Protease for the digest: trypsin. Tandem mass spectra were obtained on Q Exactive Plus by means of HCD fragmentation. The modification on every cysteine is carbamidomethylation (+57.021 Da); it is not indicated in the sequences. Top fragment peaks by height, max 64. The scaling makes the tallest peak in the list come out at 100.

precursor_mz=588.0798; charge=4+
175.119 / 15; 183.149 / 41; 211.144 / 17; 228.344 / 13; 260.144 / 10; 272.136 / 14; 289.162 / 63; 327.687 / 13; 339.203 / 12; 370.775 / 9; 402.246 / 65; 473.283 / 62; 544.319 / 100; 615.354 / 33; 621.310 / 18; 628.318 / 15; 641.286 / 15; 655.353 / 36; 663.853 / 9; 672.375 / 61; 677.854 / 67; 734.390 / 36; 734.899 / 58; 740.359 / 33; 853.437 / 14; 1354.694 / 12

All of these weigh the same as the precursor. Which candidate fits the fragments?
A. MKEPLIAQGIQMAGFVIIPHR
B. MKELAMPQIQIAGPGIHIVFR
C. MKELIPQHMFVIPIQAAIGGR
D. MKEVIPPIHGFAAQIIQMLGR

MKELIPQHMFVIPIQAAIGGR, option C. The b and y ion matches total 3 for A, 3 for B, 12 for C and 2 for D.

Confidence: 99%
Peak identities: 175.119 [y1], 289.162 [y3], 402.246 [y4], 473.283 [y5], 544.319 [y6], 672.375 [y7], 260.144 [b2], 615.354 [b5], 628.318 [b10++], 1354.694 [b11], 677.854 [b11++], 734.390 [b12++], 272.136 [y3-NH3], 655.353 [y7-NH3], 183.149 [int(IP-CO)], 211.144 [int(IP)], 339.203 [int(IPQ)], 641.286 [int(PQHMF)], 740.359 [int(PQHMFV)]